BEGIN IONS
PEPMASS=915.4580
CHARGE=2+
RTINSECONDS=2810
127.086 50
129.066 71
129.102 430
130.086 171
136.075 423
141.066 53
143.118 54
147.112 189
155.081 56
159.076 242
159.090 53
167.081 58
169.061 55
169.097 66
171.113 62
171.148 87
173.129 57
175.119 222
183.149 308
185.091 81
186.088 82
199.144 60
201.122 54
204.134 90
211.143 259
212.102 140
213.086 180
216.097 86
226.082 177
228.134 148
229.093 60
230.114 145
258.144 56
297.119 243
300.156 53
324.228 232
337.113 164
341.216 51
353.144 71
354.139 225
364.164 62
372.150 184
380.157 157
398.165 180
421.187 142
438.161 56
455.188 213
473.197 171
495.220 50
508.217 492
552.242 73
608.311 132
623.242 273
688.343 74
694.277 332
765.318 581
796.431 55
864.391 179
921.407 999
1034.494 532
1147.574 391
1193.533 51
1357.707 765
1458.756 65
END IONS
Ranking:
1. E[Carbamidomethyl]GQTPIIIGVAADSGC[Carbamidomethyl]GK [45%]
2. [Carbamidomethyl]-EGQTPIIIGVAADSGC[Carbamidomethyl]GK [30%]
Localization is not certain.
Measured neutral mass: 1828.901 Da
Fragment matches (top candidate): y10 at 921.407, y14 at 1357.707, y8 at 765.318, y11 at 1034.494, y5 at 508.217, y1-H2O at 129.102, y12 at 1147.574, y7 at 694.277, internal-PI-CO at 183.149, y6 at 623.242, internal-PI at 211.143, a1 at 159.076, internal-PII at 324.228, b3-H2O at 354.139, b4-H2O at 455.188, y1 at 147.112, b3 at 372.150, y9 at 864.391, b2-H2O at 226.082, y1-NH3 at 130.086, b4 at 473.197, internal-GVA at 228.134, internal-QT at 230.114, y4 at 421.187, internal-QT-H2O at 212.102, y2 at 204.134, a2 at 216.097, internal-GQ at 186.088, b5-H2O at 552.242, y15 at 1458.756, y3 at 364.164, internal-IG at 171.113, internal-IG-CO at 143.118, internal-IGVA at 341.216

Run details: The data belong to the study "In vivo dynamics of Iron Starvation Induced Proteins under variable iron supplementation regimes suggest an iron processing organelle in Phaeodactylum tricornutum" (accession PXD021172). Biological source: Phaeodactylum tricornutum. The sample: material: cells. The digesting enzyme was trypsin. The instrument in this experiment was Q Exactive Plus.